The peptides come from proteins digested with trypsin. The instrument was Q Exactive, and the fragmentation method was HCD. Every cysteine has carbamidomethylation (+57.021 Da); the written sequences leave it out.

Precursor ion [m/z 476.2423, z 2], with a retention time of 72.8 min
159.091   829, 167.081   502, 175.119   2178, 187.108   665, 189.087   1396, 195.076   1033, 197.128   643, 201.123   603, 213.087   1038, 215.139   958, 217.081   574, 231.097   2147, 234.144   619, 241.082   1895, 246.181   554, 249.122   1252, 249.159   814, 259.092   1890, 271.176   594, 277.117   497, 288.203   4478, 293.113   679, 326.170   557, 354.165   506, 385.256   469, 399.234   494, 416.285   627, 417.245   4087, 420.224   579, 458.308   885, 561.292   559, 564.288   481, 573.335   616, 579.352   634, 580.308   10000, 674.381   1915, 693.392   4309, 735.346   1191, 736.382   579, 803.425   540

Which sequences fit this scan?
1. EEIYELR (very strong)

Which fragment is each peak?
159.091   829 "none", 167.081   502 "none", 175.119   2178 "y1", 187.108   665 "none", 189.087   1396 "none", 195.076   1033 "none", 197.128   643 "none", 201.123   603 "none", 213.087   1038 "none", 215.139   958 "none", 217.081   574 "none", 231.097   2147 "a2", 234.144   619 "none", 241.082   1895 "b2-H2O", 246.181   554 "none", 249.122   1252 "none", 249.159   814 "none", 259.092   1890 "b2", 271.176   594 "y2-NH3", 277.117   497 "none", 288.203   4478 "y2", 293.113   679 "internal-YE", 326.170   557 "none", 354.165   506 "b3-H2O", 385.256   469 "none", 399.234   494 "y3-H2O", 416.285   627 "none", 417.245   4087 "y3", 420.224   579 "none", 458.308   885 "none", 561.292   559 "none", 564.288   481 "none", 573.335   616 "none", 579.352   634 "none", 580.308   10000 "y4", 674.381   1915 "none", 693.392   4309 "y5", 735.346   1191 "none", 736.382   579 "none", 803.425   540 "none"

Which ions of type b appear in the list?
b2.